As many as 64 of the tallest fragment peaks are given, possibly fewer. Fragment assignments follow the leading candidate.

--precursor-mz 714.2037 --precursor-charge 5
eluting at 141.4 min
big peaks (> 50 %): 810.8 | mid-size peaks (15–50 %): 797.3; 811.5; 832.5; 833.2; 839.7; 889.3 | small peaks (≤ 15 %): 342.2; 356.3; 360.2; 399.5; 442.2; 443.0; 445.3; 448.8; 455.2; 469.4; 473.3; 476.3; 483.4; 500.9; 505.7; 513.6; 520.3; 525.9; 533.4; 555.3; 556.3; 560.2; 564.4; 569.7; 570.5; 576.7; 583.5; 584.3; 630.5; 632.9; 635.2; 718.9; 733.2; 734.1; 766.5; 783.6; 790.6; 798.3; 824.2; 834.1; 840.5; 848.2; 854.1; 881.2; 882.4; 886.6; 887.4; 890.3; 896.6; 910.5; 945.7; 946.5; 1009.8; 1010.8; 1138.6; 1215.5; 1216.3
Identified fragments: y13^2 (733.2), y16^2 (889.3), y17^2 (945.7), y22^2 (1215.5), y22^3 (810.8), y24^3 (886.6), b8 (910.5), b10 (1138.6), b15^2 (839.7), b7 or y14^2 (797.3), y7-18 or y15^2 (832.5), b9 or y18^2 (1009.8)
Possible identities:
* IGEREVLIVEPEALELLAQEALSDVSHLLRPK - 90%
Mods: none; Formula: C159H268N42O50; Calculated monoisotopic mass: 3565.9719 Da; Error: +2.8 ppm; Backbone bonds with an ion: 5 of 31; From protein: Fumarate hydratase class I (B9G79_08370, A0A1Z3N817); Protein positions: 31-62; Taxon: Bdellovibrio bacteriovorus; Neutral mass: 3565.982 Da; Order not fixed by the main ion series: I1-I8, V9-E10, P11-E15, L17-Q19, E20-K32

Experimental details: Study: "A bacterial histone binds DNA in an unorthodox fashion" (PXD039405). The digestion used trypsin. Precursor fragmentation: CID. Fragments were measured at unit resolution, so match them within 0.5 m/z.